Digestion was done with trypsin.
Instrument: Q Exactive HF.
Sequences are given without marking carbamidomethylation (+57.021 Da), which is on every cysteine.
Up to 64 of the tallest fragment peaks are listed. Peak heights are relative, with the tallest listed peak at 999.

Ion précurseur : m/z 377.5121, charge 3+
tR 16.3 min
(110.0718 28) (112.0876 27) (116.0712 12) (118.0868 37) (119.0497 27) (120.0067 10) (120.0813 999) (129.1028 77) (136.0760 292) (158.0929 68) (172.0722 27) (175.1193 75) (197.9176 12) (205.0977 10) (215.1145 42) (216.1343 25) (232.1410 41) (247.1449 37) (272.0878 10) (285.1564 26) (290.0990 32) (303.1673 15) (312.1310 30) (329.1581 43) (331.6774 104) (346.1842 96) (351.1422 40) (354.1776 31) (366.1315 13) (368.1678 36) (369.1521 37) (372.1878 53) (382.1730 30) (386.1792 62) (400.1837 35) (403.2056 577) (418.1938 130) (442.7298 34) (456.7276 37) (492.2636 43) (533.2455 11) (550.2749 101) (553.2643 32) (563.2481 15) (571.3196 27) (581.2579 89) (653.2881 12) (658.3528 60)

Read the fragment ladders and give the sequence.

Since the precursor at m/z 377.5121 has charge 3+, its neutral mass is 1129.514 Da.

Starting from water plus a proton (19.018), the y series reads from the C-terminus:
y1 175.1193: +156.1015 = R
y2 232.1410: +57.0217 = G
y3 346.1842: +114.0432 = N
y4 403.2056: +57.0214 = G
y5 550.2749: +147.0693 = F
MH+ - last y ion: 580.25 = an unread stretch

b ladder as read from the N-terminus, with a proton (1.007) as the base:
b2 216.1343: +215.1270 = possibly K + S
b3 303.1673: +87.0330 = S
b4 418.1938: +115.0265 = D
b5 581.2579: +163.0641 = Y

That gives (215.1270 Da)SDYFGNGR; these steps do not settle the rest.

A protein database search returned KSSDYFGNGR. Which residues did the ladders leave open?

215.1270 Da is KS, whose residues add up to 215.127.
The peptide's calculated mass is 1129.515 Da.

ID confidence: 0.99
Peak labels:
y1 +R: 175.12
y2 +G: 232.14
y3 +N: 346.18
y4 +G: 403.21
y5 +F: 550.27
b2 +KS: 216.13
b3 +S: 303.17
b4 +D: 418.19
b5 +Y: 581.26
y1-17: 158.09
y2-17: 215.11
y3-17: 329.16
y4-17: 386.18
y5-17: 533.25
b3-18: 285.16
b4-18: 400.18
b5-18: 563.25
a5: 553.26
internal-GN: 172.07
internal-FG: 205.10
internal-SSD-18: 272.09
internal-SSD: 290.10
internal-SDY: 366.13
R-17 immonium: 112.09
F immonium: 120.08
Y immonium: 136.08